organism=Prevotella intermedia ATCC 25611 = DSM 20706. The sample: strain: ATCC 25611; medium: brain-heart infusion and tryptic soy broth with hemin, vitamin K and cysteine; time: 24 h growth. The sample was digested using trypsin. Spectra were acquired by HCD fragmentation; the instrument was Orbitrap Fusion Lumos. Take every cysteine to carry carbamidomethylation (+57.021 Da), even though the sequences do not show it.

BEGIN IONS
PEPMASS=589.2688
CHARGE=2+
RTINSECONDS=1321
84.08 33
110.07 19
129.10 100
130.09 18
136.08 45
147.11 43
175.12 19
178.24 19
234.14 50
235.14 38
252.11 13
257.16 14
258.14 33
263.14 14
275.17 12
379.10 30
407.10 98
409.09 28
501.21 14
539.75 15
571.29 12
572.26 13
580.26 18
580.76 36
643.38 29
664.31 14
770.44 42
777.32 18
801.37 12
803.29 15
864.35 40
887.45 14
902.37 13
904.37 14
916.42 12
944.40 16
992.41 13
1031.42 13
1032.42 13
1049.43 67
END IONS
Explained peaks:
84.08 → imm. K-NH3
136.08 → imm. Y
175.12 → y1
501.21 → y3
580.26 → prec-H2O 2+
777.32 → y5
864.35 → y6
992.41 → y7
1031.42 → y8-H2O
1032.42 → y8-H2O iso1
1049.43 → y8
Putative IDs:
1. KGQSFEYM[+31.9898]R, 0.90
Calculated mass: 1176.5234 Da
Matched intensity: 27%
Source protein: Asparagine--tRNA ligase (asnS, A0A2M8TUD0)
Residues: 127-135
Precursor neutral mass: 1176.523 Da
Stretches of unproven order: F5-E6, Y7-M8